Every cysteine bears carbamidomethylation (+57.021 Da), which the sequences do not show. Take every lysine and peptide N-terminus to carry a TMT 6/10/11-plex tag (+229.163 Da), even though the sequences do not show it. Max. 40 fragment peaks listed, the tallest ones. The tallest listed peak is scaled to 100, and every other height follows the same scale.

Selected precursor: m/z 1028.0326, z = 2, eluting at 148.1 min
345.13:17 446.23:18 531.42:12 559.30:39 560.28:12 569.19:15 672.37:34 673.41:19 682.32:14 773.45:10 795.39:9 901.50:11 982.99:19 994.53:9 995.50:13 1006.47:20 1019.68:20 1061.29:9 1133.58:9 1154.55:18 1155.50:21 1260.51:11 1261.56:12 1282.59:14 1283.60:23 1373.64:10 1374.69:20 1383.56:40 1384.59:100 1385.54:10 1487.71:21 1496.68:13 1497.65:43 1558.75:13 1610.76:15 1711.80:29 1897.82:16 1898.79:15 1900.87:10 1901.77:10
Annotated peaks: y11 at 1383.56 | b3 at 559.30 | b4 at 672.37 | b4 13C at 673.41 | b2 at 446.23 | y9 at 1154.55 | b1 at 345.13 | y4 at 569.19 | y10 at 1282.59 | y5 at 682.32 | y12 at 1496.68 | a3 at 531.42 | b3 13C at 560.28 | b6 at 901.50 | b9 at 1260.51 | b5 at 773.45 | b10 at 1373.64 | y6 at 795.39 | y8 at 994.53
Plausible peptides:
- DTLITQCAQILACYR (confident)
Chemical formula: C85[13C]4H148N23[15N]O27S2
Mass error: +0.7 ppm
Cleavages seen: 10 of 14
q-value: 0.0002
Protein match: Protein transport protein Sec24C (SEC24C, P53992)
Taxon: Homo sapiens
Order not fixed by the main ion series: A8-Q9, A12-R15

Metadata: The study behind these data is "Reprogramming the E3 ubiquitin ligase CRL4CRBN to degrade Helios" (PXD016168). Source species: Homo sapiens. Conditions of this sample: run type: fraction series; strain: Jurkat; material: cells; health: T-cell acute lymphoblastic leukemia cell line; time: 4 hours; tmt channels: vehicle (DMSO) x3, ALV1 1 µM, ALV2 1 µM; fraction: 4. enzyme=trypsin. The peptide ions were fragmented by CID; the mass spectrometer was Orbitrap Fusion Lumos. Fragment tolerance: 0.5 m/z.